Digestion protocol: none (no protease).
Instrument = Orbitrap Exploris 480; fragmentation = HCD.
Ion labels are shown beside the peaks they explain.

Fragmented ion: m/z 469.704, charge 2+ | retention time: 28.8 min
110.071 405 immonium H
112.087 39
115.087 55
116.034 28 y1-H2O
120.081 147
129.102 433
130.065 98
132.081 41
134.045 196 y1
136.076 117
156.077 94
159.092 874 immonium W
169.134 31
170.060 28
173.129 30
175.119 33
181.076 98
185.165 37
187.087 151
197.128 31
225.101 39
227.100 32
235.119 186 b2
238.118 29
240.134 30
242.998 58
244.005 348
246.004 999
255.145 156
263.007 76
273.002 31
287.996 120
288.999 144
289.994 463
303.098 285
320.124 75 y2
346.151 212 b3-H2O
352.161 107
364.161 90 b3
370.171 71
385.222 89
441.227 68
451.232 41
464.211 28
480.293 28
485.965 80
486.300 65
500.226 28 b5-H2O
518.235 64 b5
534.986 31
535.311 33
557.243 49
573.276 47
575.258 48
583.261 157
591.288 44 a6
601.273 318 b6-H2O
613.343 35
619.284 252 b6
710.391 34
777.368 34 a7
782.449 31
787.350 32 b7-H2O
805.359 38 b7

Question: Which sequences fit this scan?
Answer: HPEPGTWD (prob. 0.99)

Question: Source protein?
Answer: Sulfotransferase 1A1 (SULT1A1, P50225, Homo sapiens), residues 149 to 156 (not unique: other genes encoding it, 1).

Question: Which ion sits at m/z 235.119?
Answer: mz=235.119; ion=b2; description=the first 2 residues (HP), charge 1+

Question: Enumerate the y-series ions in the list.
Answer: y1 and y2.

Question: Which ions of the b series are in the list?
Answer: b2, b3, b5, b6 and b7.